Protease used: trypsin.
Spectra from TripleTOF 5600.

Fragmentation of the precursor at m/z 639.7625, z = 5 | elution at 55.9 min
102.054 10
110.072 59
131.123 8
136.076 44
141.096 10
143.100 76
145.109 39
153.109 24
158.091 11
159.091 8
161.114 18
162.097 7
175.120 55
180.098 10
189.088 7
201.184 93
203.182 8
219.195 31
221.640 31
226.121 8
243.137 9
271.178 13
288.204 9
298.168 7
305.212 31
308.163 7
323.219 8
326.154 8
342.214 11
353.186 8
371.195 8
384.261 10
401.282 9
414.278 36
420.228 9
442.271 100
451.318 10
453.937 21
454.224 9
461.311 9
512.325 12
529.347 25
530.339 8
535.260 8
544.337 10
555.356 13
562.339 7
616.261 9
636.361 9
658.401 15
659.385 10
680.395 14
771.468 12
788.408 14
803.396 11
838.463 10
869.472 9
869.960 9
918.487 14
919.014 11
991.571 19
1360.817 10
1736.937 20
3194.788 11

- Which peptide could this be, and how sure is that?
  [iTRAQ8plex]-HIQK[iTRAQ8plex]EDVPSERYLGYLEQLLR
Reliability: almost certain, 99%

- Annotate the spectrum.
    102.05 imm E
  110.07 imm H
  136.08 imm Y
  158.09 y1-NH3
  175.12 y1
  221.64 b1^2
  271.18 y2-NH3
  288.20 y2
  305.21 cleaved tag
  342.21 b3^2
  371.20 internal LEQ
  384.26 y3-NH3
  401.28 y3
  414.28 a1
  442.27 b1
  453.94 b6^3
  512.33 y4-NH3
  529.35 y4
  555.36 b2
  636.36 p-NH3^5
  658.40 y5
  680.40 b6^2
  771.47 y6
  918.49 y15^2
  991.57 y8
  1736.94 y14
  3194.79 p

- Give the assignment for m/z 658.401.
  m/z 658.401 is identified as y5, representing the last 5 residues (EQLLR), charge 1+.

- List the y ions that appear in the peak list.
  y1, y2, y3, y4, y5, y6, y8, y14 and y15.

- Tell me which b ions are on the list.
  b1, b2, b3 and b6.

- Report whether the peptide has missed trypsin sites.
  The missed-cleavage count is 2, with no cut after K4 and R11.